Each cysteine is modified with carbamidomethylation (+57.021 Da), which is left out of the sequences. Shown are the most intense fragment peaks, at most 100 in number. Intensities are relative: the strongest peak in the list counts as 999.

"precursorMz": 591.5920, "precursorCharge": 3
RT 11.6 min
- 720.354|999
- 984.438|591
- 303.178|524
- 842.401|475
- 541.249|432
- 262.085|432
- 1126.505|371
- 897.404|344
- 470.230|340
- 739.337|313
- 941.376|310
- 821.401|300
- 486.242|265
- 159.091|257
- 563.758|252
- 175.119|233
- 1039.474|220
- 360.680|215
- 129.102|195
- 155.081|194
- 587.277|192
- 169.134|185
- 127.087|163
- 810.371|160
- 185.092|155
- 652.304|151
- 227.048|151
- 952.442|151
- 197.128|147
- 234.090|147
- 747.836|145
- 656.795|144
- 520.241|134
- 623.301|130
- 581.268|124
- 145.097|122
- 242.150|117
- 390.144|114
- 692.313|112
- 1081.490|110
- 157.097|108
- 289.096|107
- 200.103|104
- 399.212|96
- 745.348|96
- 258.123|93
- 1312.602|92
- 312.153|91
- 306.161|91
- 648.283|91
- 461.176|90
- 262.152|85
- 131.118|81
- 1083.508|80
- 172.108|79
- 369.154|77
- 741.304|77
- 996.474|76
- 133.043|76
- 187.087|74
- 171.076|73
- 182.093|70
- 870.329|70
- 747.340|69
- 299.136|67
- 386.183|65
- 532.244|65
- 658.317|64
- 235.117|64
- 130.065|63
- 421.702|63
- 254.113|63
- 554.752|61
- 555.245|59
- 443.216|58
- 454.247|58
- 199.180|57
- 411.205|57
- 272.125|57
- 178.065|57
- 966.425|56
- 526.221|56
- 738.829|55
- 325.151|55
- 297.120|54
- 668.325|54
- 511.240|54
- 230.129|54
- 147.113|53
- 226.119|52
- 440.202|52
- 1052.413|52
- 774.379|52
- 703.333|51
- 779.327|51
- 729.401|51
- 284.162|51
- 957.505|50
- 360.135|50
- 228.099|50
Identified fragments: 175.119 is y1 +R, 262.152 is y2 +S, 399.212 is y3 +H, 486.242 is y4 +S, 623.301 is y5 +H, 312.153 is y5 2+, 720.354 is y6 +P, 360.680 is y6 2+, 821.401 is y7 +T, 411.205 is y7 2+, 952.442 is y8 +M, 1039.474 is y9 +S, 520.241 is y9 2+, 1126.505 is y10 +S, 563.758 is y10 2+, 656.795 is y11 2+ +W, 692.313 is y12 2+ +A, 262.085 is b2 +TC, 390.144 is b3 +Q, 461.176 is b4 +A, 703.333 is y6-NH3, 511.240 is y9-H2O 2+, 554.752 is y10-H2O 2+, 555.245 is y10-NH3 2+, 648.283 is y11-NH3 2+, 747.340 is y13-H2O 2+, 747.836 is y13-NH3 2+, 234.090 is a2, 360.135 is internal CQA, 386.183 is internal QAW, 133.043 is immonium C(cam), 159.091 is immonium W
ID: TCQAWSSMTPHSHSR
P(correct): 99%
Molecular formula: C72H109N25O24S2
Theoretical neutral mass: 1771.7519 Da
Source protein: Apolipoprotein(a) (LPA, P08519)
Measured neutral mass: 1771.754 Da
Order taken from the database: T1-C2

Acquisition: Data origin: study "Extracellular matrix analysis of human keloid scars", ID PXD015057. The sample analysed here came from Homo sapiens. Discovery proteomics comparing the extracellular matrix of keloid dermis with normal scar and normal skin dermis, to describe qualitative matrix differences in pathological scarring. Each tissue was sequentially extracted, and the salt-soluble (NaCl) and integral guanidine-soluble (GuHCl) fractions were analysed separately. Sample conditions: material: dermis (de-epithelialized skin); extract: 0.5 M sodium chloride (loosely bound ECM fraction). Proteolysis: trypsin. Mass spectrometer used: Q Exactive.